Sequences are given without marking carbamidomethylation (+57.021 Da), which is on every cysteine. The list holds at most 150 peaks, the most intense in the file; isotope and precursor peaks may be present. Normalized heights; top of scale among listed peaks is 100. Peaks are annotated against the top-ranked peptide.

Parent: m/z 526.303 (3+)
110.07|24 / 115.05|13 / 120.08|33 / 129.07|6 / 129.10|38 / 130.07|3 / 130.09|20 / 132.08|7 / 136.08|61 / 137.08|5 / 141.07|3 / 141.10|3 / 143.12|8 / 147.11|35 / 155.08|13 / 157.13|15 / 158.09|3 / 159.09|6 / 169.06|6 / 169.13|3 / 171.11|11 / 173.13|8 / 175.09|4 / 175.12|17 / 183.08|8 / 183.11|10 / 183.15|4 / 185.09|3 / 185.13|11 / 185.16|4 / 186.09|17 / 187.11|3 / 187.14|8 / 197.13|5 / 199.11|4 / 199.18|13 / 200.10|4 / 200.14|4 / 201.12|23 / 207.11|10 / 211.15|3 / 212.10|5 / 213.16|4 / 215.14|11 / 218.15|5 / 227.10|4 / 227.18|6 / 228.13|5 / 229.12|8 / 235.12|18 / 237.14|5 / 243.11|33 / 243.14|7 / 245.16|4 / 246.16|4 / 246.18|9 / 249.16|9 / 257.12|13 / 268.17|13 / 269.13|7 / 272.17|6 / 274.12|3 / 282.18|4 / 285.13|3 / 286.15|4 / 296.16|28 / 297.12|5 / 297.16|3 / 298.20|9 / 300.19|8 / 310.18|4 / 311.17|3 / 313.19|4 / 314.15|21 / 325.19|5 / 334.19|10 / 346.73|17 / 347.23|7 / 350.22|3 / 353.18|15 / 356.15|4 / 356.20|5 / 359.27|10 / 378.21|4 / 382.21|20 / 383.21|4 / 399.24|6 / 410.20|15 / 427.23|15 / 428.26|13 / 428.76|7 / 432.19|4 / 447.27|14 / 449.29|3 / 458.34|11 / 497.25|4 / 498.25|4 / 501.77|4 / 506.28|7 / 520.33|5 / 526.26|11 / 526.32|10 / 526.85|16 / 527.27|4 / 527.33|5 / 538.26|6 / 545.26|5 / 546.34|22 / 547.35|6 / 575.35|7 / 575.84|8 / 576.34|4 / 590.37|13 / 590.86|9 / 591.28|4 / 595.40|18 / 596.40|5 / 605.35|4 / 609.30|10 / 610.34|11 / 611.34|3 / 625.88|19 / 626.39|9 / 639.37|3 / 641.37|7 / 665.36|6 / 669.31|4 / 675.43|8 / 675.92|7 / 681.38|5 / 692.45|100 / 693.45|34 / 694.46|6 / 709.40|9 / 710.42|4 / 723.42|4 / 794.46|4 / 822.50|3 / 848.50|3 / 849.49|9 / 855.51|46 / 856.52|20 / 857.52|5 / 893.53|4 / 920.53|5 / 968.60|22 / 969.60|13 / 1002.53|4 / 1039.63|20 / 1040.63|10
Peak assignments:
m/z 147.11: y1 +K
m/z 246.18: y2 +V
m/z 359.27: y3 +L
m/z 458.34: y4 +V
m/z 595.40: y5 +H
m/z 298.20: y5++
m/z 692.45: y6 +P
m/z 346.73: y6++
m/z 855.51: y7 +Y
m/z 428.26: y7++
m/z 968.60: y8 +L
m/z 1039.63: y9 +A
m/z 641.37: y12++ +GGQ
m/z 183.08: b2 +[Glu->pyro-Glu]-EA
m/z 296.16: b3 +L
m/z 353.18: b4 +G
m/z 410.20: b5 +G
m/z 538.26: b6 +Q
m/z 609.30: b7 +A
m/z 129.10: y1-H2O
m/z 130.09: y1-NH3
m/z 675.43: y6-NH3
m/z 575.84: y10-NH3++
m/z 155.08: a2
m/z 268.17: a3
m/z 325.19: a4
m/z 382.21: a5
m/z 115.05: GG internal
m/z 143.12: LG-CO internal
m/z 157.13: AL-CO internal
m/z 158.09: GQ-CO internal
m/z 171.11: LG internal
m/z 185.13: AL internal
m/z 185.16: VL-CO internal
m/z 186.09: GQ internal
m/z 200.10: QA internal
m/z 213.16: VL internal
m/z 228.13: LGG internal
m/z 235.12: PH internal
m/z 237.14: HV internal
m/z 243.11: GGQ internal
m/z 257.12: GQA internal
m/z 313.19: QAL internal
m/z 314.15: GGQA internal
m/z 334.19: PHV internal
m/z 350.22: HVL internal
m/z 356.20: LGGQ internal
m/z 447.27: PHVL internal
m/z 449.29: HVLV internal
m/z 497.25: YPHV internal
m/z 546.34: PHVLV internal
m/z 110.07: immonium H
m/z 136.08: immonium Y
m/z 137.08: immonium Y 13C
m/z 297.16: b3 13C
m/z 347.23: y6++ 13C
m/z 383.21: a5 13C
m/z 428.76: y7++ 13C
m/z 547.35: PHVLV internal 13C
m/z 576.34: y10-NH3++ 13C
m/z 596.40: y5 13C
m/z 693.45: y6 13C
m/z 694.46: y6 13C2
m/z 856.52: y7 13C
m/z 857.52: y7 13C2
m/z 969.60: y8 13C
m/z 1040.63: y9 13C
Shortlist:
- [Glu->pyro-Glu]-EALGGQALYPHVLVK (prob. 0.75)
Observed mass: 1575.887 Da

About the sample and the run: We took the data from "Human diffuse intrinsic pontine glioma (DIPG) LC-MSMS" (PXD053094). This sample is of Homo sapiens origin. The sample: material: anti-Flag immunoprecipitate from whole-cell lysate; extract: Flag affinity pull-down, SDS-PAGE gel bands. The peptides result from digestion with trypsin. These are HCD spectra acquired on Q Exactive HF.